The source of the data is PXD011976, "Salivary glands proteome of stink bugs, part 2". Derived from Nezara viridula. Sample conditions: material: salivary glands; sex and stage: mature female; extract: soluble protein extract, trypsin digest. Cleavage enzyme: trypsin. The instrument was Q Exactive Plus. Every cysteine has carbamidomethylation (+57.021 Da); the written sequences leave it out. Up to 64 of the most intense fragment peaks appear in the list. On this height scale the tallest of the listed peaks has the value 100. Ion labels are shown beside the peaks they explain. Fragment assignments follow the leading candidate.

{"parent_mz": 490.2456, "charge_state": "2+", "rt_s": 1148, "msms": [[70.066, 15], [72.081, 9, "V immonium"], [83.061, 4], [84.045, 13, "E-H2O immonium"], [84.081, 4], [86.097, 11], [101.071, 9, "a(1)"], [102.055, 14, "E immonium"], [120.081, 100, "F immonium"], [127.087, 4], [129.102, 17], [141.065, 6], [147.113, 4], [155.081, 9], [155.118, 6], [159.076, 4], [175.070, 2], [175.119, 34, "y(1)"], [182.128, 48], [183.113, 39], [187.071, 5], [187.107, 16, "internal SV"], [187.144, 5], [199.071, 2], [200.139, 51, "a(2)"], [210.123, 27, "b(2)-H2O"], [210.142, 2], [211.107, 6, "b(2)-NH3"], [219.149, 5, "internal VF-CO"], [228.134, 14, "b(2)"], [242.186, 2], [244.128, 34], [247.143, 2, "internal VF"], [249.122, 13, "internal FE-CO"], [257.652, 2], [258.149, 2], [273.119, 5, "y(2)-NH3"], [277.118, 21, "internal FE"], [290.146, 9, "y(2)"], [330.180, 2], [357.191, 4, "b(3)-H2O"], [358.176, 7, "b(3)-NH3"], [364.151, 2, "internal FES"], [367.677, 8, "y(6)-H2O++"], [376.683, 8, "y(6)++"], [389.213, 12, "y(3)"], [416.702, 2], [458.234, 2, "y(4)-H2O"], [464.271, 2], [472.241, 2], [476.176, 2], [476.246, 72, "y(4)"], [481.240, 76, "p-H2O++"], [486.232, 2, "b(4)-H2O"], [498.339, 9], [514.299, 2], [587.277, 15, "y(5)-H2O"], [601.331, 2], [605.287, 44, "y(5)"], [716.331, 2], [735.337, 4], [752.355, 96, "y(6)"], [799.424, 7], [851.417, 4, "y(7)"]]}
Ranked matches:
* QVFESVDR, 99%
Elemental formula: C42H66N12O15
Monoisotopic mass: 978.4771 Da
Precursor error: -0.4 ppm
Bond coverage: 7 of 7
Organism: Nezara viridula
Precursor neutral mass: 978.477 Da
Residues the ladder does not order: none